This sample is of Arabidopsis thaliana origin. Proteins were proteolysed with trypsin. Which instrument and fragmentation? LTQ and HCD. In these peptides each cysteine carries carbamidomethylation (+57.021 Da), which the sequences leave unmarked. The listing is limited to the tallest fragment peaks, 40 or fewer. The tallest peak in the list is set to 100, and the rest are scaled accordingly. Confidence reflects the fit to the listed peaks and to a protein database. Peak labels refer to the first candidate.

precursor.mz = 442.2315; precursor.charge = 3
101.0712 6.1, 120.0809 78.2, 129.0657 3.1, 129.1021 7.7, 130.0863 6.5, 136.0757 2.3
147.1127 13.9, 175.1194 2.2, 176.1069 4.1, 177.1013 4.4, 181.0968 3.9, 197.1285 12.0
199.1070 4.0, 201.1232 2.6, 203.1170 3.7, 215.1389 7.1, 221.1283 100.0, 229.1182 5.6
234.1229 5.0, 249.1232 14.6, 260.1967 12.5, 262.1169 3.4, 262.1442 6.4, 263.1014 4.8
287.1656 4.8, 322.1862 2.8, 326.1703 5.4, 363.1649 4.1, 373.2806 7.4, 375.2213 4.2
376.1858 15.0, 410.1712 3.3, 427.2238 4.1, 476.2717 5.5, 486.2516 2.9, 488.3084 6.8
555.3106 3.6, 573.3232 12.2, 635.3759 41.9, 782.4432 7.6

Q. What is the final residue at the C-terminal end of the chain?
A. K = lysine.

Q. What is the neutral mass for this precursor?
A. 1323.673 Da, the result of (m/z minus 1.00728) times 3.

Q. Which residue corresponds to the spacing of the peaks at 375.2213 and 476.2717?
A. The peaks are 101.0504 apart, matching threonine (T) with residue mass 101.0477.

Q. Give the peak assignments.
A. [(120.0809, "Imm-F"), (129.1021, "y1-18"), (130.0863, "y1-17"), (147.1127, "y1"), (215.1389, "a2"), (287.1656, "y5^2"), (326.1703, "b3-18"), (363.1649, "internal TFN"), (375.2213, "y3"), (476.2717, "y4"), (555.3106, "y5-18"), (573.3232, "y5")]

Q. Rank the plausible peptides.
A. EITFNFPTIDK (prob. 0.99)
Another precursor seems to contribute: TFFDILK, 2+, precursor 442.25. Ions: b2 249.1232, y2 260.1967, y3 373.2806, y4 488.3084, y5 635.3759, y6 782.4432